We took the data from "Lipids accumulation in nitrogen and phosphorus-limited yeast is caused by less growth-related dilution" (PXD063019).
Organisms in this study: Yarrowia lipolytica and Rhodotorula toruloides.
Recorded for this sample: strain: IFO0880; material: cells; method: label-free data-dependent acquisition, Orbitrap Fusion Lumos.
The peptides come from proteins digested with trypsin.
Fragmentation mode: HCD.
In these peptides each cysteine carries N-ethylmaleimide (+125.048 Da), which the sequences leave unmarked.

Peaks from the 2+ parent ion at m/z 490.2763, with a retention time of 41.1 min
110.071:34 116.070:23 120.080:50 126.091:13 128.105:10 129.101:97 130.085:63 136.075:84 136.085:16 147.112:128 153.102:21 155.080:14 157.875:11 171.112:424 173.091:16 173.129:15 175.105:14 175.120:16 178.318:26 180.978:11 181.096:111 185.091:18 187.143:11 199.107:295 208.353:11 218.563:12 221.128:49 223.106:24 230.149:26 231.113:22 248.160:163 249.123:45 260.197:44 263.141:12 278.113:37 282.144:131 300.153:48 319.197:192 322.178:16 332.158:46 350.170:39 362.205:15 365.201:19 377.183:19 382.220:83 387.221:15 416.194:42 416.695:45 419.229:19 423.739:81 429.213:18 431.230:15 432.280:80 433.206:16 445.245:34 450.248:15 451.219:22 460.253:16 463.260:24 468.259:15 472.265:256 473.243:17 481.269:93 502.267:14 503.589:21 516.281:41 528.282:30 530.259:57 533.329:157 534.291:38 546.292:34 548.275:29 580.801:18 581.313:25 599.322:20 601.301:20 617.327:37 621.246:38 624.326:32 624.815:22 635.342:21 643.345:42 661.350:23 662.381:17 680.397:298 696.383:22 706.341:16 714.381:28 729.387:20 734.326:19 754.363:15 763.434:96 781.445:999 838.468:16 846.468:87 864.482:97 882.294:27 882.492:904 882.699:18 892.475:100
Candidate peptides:
#1 PTTFTIATK: very high
Modified residues: none; Precursor error: -0.6 ppm; Bonds covered: 8 of 8; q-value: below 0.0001; Order not fixed by the main ion series: none
Peak identities: 147.112 y1, 248.160 y2, 319.197 y3, 432.280 y4, 533.329 y5, 680.397 y6, 781.445 y7, 882.492 y8, 199.107 b2, 300.153 b3, 548.275 b5, 661.350 b6, 129.101 y1-H2O, 130.085 y1-NH3, 230.149 y2-H2O, 662.381 y6-H2O, 763.434 y7-H2O, 382.220 y7-H2O^2+, 864.482 y8-H2O, 181.096 b2-H2O, 282.144 b3-H2O, 429.213 b4-H2O, 530.259 b5-H2O, 643.345 b6-H2O, 714.381 b7-H2O, 171.112 a2, 481.269 precursor-H2O^2+, 155.080 internal AT-H2O, 173.091 internal AT, 221.128 internal TF-CO, 231.113 internal TF-H2O, 249.123 internal TF, 332.158 internal TTF-H2O, 350.170 internal TTF, 362.205 internal FTI, 387.221 internal TIAT, 451.219 internal TTFT, 120.080 imm F